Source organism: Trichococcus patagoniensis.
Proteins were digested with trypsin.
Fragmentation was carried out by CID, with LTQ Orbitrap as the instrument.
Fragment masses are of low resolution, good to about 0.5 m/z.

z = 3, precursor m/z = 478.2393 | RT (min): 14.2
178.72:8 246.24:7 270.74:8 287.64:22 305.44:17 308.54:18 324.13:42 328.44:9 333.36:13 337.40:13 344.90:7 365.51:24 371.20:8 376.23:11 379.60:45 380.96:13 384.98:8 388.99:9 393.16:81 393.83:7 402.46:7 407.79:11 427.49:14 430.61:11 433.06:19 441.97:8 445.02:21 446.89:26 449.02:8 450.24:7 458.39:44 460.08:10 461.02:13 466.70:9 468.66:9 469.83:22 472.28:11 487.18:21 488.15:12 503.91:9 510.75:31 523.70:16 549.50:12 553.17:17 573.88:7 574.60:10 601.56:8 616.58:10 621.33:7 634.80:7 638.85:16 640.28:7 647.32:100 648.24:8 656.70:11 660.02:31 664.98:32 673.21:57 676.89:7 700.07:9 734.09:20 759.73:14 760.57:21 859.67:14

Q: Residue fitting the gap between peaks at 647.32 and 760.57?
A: That is a gap of 113.25, so it matches leucine or isoleucine (L/I) (residue mass 113.08).

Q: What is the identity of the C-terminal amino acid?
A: Lysine, i.e. K.

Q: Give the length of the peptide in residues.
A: 12 residues long.

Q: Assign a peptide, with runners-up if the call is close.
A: NGRVM[Oxidation]VIC[Carbamidomethyl]ENPK
P(correct): 99%

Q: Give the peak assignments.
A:
m/z 328.44: b(3) or b(6)-H2O^2
m/z 337.40: b(6)^2
m/z 380.96: y(6)^2
m/z 384.98: b(7)-H2O^2
m/z 393.83: b(7)^2
m/z 427.49: b(4)
m/z 430.61: y(7)^2
m/z 487.18: y(4)
m/z 503.91: y(8)^2
m/z 647.32: y(5)
m/z 648.24: y(5) M+1
m/z 660.02: y(11)^2
m/z 673.21: b(6)
m/z 760.57: y(6)
m/z 859.67: y(7)

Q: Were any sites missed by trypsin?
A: Yes, 1; the enzyme did not cut after R3.